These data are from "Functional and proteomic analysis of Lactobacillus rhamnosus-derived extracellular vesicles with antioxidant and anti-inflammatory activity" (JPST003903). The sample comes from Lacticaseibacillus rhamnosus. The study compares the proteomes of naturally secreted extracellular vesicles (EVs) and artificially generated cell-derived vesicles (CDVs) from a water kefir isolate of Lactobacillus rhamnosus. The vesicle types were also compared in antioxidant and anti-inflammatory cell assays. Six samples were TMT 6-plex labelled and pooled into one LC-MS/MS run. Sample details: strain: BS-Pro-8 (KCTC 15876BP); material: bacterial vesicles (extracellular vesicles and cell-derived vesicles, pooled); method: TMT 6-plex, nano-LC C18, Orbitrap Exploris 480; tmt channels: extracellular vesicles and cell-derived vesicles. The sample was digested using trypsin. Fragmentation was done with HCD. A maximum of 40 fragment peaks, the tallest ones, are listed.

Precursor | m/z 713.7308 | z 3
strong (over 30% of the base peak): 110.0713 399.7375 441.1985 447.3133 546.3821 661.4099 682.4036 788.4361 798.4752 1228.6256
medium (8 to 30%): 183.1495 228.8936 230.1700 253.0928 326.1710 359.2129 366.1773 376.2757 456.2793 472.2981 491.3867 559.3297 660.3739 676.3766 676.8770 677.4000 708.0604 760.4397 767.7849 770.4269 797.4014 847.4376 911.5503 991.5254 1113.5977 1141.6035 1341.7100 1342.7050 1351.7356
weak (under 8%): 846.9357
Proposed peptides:
1. [+229.1629]-ELSTQPIDDIHDVAK[+229.1629] | 0.99
Modifications: a TMT 6/10/11-plex tag on the N-terminus and a TMT 6/10/11-plex tag on K15
Backbone bonds with an ion: 13 of 14
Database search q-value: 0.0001
Observed mass: 2138.171 Da
Residues the ladder does not order: P6-I7
Peak assignments: [(110.0713, "Imm-H"), (230.1700, "tag ion"), (253.0928, "int(HD)"), (326.1710, "int(PID)"), (359.2129, "b1"), (366.1773, "int(DIH)"), (376.2757, "y1"), (399.7375, "y5^2"), (441.1985, "int(PIDD)"), (447.3133, "y2"), (456.2793, "y6^2"), (472.2981, "b2"), (546.3821, "y3"), (559.3297, "b3"), (660.3739, "b4"), (661.4099, "y4"), (676.3766, "y10^2"), (676.8770, "y10^2 M+1"), (760.4397, "a5"), (770.4269, "b5-18"), (788.4361, "b5"), (797.4014, "b12^2"), (846.9357, "b13^2"), (847.4376, "b13^2 M+1"), (911.5503, "y6"), (1113.5977, "b8"), (1141.6035, "y8"), (1228.6256, "b9"), (1341.7100, "b10"), (1342.7050, "b10 M+1"), (1351.7356, "y10")]